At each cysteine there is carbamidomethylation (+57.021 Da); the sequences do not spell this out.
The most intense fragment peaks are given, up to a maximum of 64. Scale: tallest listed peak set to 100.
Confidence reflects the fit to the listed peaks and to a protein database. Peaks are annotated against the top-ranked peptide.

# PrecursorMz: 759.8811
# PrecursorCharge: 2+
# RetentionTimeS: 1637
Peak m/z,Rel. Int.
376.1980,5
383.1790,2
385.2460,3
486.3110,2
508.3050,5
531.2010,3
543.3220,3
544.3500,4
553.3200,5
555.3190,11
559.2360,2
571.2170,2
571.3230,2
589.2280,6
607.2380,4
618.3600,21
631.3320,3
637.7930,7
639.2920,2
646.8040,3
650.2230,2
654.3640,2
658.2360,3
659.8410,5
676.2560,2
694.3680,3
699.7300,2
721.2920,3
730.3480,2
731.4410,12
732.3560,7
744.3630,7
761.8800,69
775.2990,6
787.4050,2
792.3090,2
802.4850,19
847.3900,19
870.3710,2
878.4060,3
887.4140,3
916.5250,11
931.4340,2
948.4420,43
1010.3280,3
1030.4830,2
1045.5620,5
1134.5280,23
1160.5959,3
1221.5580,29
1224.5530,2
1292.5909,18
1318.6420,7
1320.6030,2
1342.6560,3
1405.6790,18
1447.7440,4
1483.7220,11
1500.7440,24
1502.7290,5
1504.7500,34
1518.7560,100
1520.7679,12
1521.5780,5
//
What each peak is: {"y3 +NSR": 376.1980, "y6 +DQI": 732.3560, "y7 +D": 847.3900, "y8 +T": 948.4420, "y9 +W": 1134.5280, "y10 +S": 1221.5580, "y11 +A": 1292.5909, "y11^2+": 646.8040, "y12 +L": 1405.6790, "b4": 385.2460, "b5 +W": 571.3230, "b7 +TD": 787.4050, "b9 +DQ": 1030.4830, "y11-18^2+": 637.7930, "b5-18": 553.3200, "b6-18": 654.3640, "parent": 1518.7560}
First choice: LLASWTDDQINSR
Probability correct: 99%
Modified residues: none
Calculated monoisotopic mass: 1517.7474 Da
Error: +0.1 ppm
Backbone bonds with an ion: 9 of 12
Precursor neutral mass: 1517.748 Da
Residues whose order the peaks leave open: D8-Q9, N11-R13

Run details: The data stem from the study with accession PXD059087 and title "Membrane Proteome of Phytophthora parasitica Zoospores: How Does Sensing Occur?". Taxonomy: Phytophthora nicotianae. Conditions of this sample: material: zoospore flagella membrane fraction; time: zoospore stage; medium: V8 liquid medium, then 2% water agar for 7 days, zoospores released in water; extract: membrane-enriched (Mem-PER), SDS-PAGE gel band in-gel tryptic digest. Protein cleavage by trypsin. Measured on timsTOF Pro.